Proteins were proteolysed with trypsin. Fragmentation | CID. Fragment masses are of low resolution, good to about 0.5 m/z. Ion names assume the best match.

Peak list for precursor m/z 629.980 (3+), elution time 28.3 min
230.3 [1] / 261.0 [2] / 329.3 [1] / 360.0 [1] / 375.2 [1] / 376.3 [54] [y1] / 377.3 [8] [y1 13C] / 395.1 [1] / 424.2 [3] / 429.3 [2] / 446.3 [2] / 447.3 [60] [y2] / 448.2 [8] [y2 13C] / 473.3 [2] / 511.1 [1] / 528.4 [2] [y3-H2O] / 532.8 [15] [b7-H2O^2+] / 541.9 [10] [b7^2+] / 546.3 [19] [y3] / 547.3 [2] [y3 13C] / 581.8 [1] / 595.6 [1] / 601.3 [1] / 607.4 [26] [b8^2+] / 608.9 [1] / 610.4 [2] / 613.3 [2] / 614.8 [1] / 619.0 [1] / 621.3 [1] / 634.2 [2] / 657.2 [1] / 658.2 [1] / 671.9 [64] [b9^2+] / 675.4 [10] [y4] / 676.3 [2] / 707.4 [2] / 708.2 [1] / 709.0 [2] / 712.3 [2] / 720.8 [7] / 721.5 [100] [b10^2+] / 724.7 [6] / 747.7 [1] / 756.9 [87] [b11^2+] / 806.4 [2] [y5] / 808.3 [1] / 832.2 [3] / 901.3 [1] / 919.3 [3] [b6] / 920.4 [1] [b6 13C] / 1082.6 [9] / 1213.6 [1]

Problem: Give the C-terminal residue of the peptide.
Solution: It is lysine (K).

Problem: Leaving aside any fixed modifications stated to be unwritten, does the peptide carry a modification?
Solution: Yes, the following: a TMT 6/10/11-plex tag on the N-terminus, carbamidomethylation on C1 and a TMT 6/10/11-plex tag on K12.

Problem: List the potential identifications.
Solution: [+229.1629]-C[+57.0215]EDPTSYMEVAK[+229.1629] 99%